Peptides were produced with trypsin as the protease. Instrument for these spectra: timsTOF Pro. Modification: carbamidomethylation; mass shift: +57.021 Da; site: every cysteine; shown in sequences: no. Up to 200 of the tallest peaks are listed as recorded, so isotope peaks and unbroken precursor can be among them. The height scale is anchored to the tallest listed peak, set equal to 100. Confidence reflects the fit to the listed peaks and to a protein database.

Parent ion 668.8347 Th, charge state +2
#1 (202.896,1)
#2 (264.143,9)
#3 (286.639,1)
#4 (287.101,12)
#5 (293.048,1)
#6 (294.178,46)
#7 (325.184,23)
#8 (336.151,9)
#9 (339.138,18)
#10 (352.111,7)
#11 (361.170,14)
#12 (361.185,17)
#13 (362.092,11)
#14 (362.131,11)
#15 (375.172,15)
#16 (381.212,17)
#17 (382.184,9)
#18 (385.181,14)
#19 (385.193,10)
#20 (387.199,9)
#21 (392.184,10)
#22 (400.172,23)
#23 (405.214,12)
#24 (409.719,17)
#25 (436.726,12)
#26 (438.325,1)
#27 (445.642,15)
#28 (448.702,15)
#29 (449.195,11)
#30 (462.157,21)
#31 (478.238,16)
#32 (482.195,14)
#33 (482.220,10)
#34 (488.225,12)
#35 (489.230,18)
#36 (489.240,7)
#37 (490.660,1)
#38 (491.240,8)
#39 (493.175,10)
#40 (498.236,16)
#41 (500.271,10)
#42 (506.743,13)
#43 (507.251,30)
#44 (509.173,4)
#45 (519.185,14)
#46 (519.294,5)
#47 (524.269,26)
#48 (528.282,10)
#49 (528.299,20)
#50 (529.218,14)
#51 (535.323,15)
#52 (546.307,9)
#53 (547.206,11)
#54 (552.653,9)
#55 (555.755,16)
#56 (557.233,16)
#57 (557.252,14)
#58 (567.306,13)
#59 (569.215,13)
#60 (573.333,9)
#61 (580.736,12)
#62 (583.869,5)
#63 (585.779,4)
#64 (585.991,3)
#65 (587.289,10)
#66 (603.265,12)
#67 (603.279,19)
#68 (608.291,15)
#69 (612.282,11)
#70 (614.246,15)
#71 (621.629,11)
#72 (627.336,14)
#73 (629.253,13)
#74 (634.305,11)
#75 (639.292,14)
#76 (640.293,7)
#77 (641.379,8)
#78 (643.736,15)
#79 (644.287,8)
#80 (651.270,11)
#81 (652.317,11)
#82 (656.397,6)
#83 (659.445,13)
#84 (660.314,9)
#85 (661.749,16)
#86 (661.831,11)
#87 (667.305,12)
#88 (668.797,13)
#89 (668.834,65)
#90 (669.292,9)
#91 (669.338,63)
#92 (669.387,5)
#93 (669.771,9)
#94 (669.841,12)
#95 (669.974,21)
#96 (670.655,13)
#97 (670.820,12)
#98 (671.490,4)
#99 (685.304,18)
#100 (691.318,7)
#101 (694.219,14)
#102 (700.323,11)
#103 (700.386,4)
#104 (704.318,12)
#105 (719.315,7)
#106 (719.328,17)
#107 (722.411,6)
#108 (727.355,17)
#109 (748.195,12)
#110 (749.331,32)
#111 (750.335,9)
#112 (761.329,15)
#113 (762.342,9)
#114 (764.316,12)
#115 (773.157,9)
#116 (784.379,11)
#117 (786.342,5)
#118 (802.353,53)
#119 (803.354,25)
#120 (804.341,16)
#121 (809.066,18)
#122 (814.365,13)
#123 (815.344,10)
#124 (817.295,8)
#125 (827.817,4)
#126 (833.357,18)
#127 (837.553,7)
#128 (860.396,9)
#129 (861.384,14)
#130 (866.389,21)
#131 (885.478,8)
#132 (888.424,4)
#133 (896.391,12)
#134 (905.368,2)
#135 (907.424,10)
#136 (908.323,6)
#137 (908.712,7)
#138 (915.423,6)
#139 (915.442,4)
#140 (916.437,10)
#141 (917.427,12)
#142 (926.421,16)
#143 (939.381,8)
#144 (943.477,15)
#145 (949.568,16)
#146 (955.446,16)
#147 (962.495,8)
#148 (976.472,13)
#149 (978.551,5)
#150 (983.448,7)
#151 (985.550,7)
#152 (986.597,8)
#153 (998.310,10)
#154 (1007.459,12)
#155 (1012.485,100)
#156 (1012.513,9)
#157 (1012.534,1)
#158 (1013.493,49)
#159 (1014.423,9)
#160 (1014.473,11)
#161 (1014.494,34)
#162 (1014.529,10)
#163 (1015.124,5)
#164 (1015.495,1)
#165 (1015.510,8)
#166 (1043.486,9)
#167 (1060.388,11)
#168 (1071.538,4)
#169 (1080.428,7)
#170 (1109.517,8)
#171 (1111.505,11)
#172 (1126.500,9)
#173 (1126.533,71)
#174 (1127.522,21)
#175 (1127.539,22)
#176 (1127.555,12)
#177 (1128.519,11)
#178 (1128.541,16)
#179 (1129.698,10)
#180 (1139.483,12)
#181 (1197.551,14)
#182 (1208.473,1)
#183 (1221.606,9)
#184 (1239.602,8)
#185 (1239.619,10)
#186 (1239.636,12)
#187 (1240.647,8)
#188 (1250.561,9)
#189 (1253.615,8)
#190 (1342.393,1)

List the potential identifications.
PINPLYDTEFK
Probability: 99%

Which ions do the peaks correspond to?
* 294.178 = y(2)
* 325.184 = b(3)
* 405.214 = b(4)-NH3
* 489.230 = internal PLYD
* 498.236 = y(8)-NH3 2+
* 506.743 = y(8) 2+
* 524.269 = y(4)
* 535.323 = b(5)
* 639.292 = y(5)
* 640.293 = y(5) isotope
* 660.314 = prec-NH3 2+
* 668.834 = prec 2+
* 669.338 = prec 2+ isotope
* 669.841 = prec 2+ 2nd isotope
* 719.315 = internal PLYDTE
* 802.353 = y(6)
* 803.354 = y(6) isotope
* 915.442 = y(7)
* 1012.485 = y(8)
* 1013.493 = y(8) isotope
* 1014.494 = y(8) 2nd isotope
* 1015.495 = a(9)
* 1043.486 = b(9)
* 1109.517 = y(9)-NH3
* 1126.533 = y(9)
* 1127.539 = y(9) isotope
* 1128.541 = y(9) 2nd isotope
* 1221.606 = y(10)-H2O
* 1239.619 = y(10)

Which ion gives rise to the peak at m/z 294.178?
The signal at m/z 294.178 corresponds to y(2), namely the last 2 residues (FK), charge 1+.

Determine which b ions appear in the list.
b3, b5 and b9.